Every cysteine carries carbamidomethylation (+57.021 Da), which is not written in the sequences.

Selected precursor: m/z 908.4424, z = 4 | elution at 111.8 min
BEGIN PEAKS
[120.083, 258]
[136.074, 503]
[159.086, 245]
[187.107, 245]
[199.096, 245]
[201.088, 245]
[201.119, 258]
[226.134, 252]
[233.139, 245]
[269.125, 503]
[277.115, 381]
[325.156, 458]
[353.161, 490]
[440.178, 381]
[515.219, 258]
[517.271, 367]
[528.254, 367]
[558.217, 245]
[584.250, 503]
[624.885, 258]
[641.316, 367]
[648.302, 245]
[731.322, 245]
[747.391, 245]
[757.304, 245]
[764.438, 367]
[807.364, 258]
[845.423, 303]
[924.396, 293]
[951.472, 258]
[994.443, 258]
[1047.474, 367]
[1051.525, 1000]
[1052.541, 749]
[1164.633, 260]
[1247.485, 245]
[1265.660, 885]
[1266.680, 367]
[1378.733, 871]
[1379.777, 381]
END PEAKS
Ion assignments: y9 1051.53, y11 1265.66, y12 1378.73, imm(Y) 136.07, b5-H2O 440.18, y9-H2O++ 517.27, y10 1164.63, imm(F) 120.08, a2 201.12, b8 807.36, y7-NH3 747.39
ID: DLGDGVYSFEYYPTTPGNYIITITWGGQHIPR, probability 60%; else none of these, probability 40%
Precursor neutral mass: 3629.740 Da

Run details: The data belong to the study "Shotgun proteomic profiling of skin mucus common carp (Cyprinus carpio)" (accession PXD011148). Sample from Cyprinus carpio. Conditions of this sample: material: skin mucus; treatment: Ichthyophthirius multifiliis exposure by cohabitation; time: 9 days post-exposure; group: exposed 9 days. Digested with trypsin. The spectra were recorded on TripleTOF 5600.